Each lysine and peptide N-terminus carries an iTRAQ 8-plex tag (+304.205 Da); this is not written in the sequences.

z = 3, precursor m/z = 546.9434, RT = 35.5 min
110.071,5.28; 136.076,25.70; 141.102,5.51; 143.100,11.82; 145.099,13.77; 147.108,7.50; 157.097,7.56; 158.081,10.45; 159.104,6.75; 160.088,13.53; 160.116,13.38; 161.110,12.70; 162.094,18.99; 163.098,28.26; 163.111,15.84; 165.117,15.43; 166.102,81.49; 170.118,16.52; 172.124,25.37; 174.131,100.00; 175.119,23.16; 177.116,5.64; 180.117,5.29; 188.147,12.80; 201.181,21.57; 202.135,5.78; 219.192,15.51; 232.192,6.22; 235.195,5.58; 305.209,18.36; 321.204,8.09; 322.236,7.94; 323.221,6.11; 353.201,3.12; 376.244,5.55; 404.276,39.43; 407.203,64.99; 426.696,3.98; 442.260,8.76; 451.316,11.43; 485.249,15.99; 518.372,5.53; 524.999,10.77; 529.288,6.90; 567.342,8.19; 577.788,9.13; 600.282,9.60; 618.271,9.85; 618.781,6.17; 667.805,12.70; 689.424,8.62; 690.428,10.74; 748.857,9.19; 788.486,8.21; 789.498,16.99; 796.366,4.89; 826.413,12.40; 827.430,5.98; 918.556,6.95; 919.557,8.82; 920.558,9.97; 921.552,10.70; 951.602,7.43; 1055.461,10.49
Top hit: VYSGDGRDFYR [firm, 99%]
Modifications: only the fixed ones; Calculated monoisotopic mass: 1637.8105 Da; Bond coverage: 6 of 10; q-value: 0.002; Residues whose order the peaks leave open: S3-D5, G6-R7, F9-Y10
Fragment annotation: 136.076 -> imm. Y, 175.119 -> y1, 305.209 -> tag ion, 404.276 -> b1, 407.203 -> y6 2+, 485.249 -> y3, 567.342 -> b2, 577.788 -> b8 2+, 600.282 -> y4, 618.271 -> y10 2+, 796.366 -> y6-NH3, 826.413 -> b5, 1055.461 -> y9-NH3

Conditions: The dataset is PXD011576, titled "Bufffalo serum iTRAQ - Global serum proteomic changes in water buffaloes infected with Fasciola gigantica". In terms of species, the sample is from Bos taurus. Recorded for this sample: material: serum; extract: abundant protein depletion (ProteoMiner), tryptic peptides. Digestion enzyme: trypsin. Instrument: LTQ Orbitrap, HCD.